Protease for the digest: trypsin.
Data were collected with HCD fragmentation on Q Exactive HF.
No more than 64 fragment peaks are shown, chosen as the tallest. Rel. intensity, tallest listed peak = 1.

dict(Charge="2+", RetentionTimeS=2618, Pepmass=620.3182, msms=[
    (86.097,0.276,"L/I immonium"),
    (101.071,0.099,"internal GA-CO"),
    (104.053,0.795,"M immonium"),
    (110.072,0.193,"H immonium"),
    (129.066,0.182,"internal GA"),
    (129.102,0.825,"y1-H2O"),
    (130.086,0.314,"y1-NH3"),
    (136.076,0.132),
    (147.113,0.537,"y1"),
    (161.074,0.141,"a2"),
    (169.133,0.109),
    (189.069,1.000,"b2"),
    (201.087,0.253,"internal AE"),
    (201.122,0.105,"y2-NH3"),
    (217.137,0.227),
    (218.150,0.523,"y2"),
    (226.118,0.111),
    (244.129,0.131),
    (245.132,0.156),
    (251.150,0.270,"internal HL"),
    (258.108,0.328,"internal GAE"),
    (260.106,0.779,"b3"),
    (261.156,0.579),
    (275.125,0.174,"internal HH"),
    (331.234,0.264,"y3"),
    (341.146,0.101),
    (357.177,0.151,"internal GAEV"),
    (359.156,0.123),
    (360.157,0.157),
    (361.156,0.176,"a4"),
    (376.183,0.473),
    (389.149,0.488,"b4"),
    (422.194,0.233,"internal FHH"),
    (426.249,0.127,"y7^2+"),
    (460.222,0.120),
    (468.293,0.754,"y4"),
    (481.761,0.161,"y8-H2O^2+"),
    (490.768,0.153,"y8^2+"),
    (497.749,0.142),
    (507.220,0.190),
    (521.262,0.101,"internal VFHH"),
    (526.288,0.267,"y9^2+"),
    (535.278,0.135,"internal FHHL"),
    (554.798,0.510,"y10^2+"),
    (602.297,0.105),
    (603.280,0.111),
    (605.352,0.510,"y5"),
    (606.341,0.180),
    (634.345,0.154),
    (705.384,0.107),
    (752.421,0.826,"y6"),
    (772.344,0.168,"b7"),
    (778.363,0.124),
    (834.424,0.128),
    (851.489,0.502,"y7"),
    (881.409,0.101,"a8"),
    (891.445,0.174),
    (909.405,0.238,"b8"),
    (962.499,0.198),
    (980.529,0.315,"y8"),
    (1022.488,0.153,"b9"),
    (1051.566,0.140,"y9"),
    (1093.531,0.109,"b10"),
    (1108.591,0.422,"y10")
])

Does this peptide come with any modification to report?
The answer is no.

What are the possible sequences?
MGAEVFHHLAK (prob. 0.99)

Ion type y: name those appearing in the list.
y1, y2, y3, y4, y5, y6, y7, y8, y9 and y10.